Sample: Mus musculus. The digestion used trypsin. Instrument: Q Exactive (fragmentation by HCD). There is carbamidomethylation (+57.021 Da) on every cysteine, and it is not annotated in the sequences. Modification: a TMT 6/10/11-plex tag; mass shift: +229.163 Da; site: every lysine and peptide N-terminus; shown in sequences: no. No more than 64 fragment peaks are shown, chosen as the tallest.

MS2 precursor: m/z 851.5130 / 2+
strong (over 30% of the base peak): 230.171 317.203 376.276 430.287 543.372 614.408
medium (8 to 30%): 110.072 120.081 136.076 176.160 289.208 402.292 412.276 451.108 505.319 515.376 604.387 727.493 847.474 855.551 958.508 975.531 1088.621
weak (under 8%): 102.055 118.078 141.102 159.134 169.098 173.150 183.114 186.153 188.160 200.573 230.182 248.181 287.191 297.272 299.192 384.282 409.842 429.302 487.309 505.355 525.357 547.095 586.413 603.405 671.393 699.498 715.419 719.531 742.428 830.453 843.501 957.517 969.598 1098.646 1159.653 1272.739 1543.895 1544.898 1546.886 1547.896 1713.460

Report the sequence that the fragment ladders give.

At charge 2+, a precursor m/z of 851.5130 gives a neutral mass of 1701.011 Da.

y ions in order from the C-terminus, measured from water plus a proton (19.018):
y1 376.276: +357.258 = K(+229.16)
y2 505.319: +129.043 = E
y3 604.387: +99.068 = V
y5 847.474: +243.087 = a gap that could be D + Q, or E + N, or G + W
y6 975.531: +128.057 = Q
y7 1088.621: +113.090 = L/I
y8 1159.653: +71.032 = A
y9 1272.739: +113.086 = L/I
From the last y ion to the whole peptide (MH+): 429.28 = a gap that could be L/I + S, or T + V, after taking off the terminal +229.16

b ions read from the N-terminal end; the starting point is a proton (1.007):
b1 317.203: +316.196 = S with the terminal +229.16
b2 430.287: +113.084 = L/I
b3 543.372: +113.085 = L/I
b4 614.408: +71.036 = A
b5 727.493: +113.085 = L/I
b6 855.551: +128.058 = Q
b7 969.598: +114.047 = N
b8 1098.646: +129.048 = E
Remaining mass between the last b ion and MH+ - H2O: 585.36 = an unread stretch

Match: SILAIQNEVEK, calculated mass 1701.008 Da. The masses do not tell L from I, so that choice is not read from the ladders.

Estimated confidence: 99%
Fragment ions: 230.17 = tag ion; 614.41 = b4; 317.20 = b1; 376.28 = y1; 430.29 = b2; 543.37 = b3; 505.32 = y2; 402.29 = a2; 604.39 = y3; 847.47 = y5; 727.49 = b5; 289.21 = a1; 1088.62 = y7; 958.51 = y6-NH3; 975.53 = y6; 412.28 = b2-H2O; 855.55 = b6; 515.38 = a3; 1159.65 = y8; 1272.74 = y9; 586.41 = a4; 487.31 = y2-H2O; 969.60 = b7; 715.42 = y4-H2O; 1098.65 = b8; 830.45 = y5-NH3; 957.52 = y6-H2O; 525.36 = b3-H2O; 102.06 = E immonium; 699.50 = a5